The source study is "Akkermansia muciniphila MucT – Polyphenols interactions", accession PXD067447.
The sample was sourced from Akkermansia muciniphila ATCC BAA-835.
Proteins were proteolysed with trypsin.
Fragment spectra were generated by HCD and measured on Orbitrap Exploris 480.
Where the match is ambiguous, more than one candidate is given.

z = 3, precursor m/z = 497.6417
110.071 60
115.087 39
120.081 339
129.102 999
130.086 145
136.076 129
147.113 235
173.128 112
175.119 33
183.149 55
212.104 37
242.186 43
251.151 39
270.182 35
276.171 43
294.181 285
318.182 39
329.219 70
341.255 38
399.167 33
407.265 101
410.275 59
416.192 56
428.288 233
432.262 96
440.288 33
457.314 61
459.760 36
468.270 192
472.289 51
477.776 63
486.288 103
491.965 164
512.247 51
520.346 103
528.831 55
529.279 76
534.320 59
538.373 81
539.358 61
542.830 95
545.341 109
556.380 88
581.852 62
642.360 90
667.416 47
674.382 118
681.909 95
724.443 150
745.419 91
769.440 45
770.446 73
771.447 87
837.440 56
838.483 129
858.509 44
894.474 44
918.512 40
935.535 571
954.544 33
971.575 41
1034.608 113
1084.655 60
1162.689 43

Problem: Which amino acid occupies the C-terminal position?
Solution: Lysine, K.

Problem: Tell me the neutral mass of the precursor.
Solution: That works out to 1489.903 Da: (m/z − 1.00728) × 3.

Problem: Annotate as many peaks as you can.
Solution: 147.11 y1 +K, 294.18 y2 +F, 407.27 y3 +I, 520.35 y4 +L, 667.42 y5 +F, 724.44 y6 +G, 838.48 y7 +N, 935.54 y8 +P, 468.27 y8++, 1034.61 y9 +V, 1162.69 y10 +K, 581.85 y10++, 681.91 y12++ +SI, 329.22 b3 +KSI, 457.31 b4 +K, 556.38 b5 +V, 971.58 b9, 486.29 b9++, 1084.66 b10 +L, 542.83 b10++, 129.10 y1-H2O, 130.09 y1-NH3, 276.17 y2-H2O, 918.51 y8-NH3, 459.76 y8-NH3++, 440.29 b4-NH3, 538.37 b5-H2O, 539.36 b5-NH3, 270.18 b5-NH3++, 954.54 b9-NH3, 477.78 b9-NH3++, 534.32 b10-NH3++, 491.97 precursor-NH3+++, 212.10 internal-PN, 242.19 internal-IK, 318.18 internal-GFL, 341.26 internal-IKV, 416.19 internal-PNGF, 428.29 internal-SIKV, 529.28 internal-PNGFL, 642.36 internal-PNGFLI, 120.08 Imm-F

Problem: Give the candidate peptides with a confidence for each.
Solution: KSIKVPNGFLIFK
Match confidence: almost certain, 99%